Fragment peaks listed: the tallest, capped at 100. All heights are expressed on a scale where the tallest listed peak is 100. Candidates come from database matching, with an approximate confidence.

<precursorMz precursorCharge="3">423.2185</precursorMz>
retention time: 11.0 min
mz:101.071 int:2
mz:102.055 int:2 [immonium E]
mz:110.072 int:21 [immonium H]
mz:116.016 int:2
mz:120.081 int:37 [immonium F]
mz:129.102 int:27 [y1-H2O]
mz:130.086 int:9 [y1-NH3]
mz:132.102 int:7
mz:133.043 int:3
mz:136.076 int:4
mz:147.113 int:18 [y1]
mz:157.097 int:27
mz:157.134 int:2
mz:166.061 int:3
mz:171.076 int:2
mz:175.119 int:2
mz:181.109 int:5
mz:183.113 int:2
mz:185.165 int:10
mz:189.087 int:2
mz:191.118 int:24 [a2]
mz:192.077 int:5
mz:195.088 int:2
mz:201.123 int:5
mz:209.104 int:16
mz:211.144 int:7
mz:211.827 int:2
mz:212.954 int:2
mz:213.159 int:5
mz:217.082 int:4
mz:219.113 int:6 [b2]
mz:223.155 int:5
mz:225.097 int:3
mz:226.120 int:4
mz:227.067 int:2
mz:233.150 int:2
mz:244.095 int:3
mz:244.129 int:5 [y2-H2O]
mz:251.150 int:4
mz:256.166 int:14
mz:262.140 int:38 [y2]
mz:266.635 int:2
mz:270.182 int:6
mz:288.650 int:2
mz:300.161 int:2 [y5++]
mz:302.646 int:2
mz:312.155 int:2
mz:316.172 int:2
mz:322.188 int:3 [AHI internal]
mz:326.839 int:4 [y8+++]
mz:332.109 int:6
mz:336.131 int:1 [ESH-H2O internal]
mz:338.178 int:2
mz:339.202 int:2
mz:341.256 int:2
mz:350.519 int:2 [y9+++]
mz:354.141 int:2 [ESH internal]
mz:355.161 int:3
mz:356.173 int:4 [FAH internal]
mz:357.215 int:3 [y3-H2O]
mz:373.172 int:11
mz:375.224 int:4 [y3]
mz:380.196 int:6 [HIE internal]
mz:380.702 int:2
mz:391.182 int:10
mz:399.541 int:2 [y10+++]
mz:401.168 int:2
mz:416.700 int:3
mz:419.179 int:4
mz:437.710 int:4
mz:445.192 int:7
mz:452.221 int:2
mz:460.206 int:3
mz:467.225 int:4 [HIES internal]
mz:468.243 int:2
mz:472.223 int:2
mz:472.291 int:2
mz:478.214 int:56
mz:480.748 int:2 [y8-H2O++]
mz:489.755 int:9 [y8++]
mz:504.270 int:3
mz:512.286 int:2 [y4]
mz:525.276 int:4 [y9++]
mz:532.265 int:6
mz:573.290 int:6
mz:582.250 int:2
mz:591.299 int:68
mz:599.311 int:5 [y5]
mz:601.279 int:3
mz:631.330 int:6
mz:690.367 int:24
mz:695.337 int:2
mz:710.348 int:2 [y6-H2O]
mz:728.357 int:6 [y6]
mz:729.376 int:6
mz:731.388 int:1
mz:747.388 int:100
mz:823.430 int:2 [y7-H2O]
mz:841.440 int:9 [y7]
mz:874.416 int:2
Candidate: AFAHIESHLDK
Confidence in the match: 99%
Modifications: none; Precursor error: -1.6 ppm; Explained intensity: 33%; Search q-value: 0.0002

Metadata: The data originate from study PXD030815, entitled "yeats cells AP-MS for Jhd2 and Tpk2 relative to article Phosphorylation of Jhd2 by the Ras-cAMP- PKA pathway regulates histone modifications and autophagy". Origin (species): Saccharomyces cerevisiae. The study asks how glucose availability, via the Ras-cAMP-PKA pathway, regulates histone H3K4 trimethylation through phosphorylation of the demethylase Jhd2 by the PKA subunit Tpk2. Affinity purification-mass spectrometry of tagged Jhd2 and Tpk2 from yeast was used to find interacting proteins and to map Jhd2 phosphorylation sites (S321, S340). Experimental condition: material: affinity-purified protein complexes from cell lysate; medium: YPD rich medium; time: grown to OD600 1.0; extract: anti-FLAG or IgG bead affinity purification, on-bead trypsin digest. Enzyme: trypsin. The mass spectrometer used was Q Exactive HF, with HCD as the fragmentation method.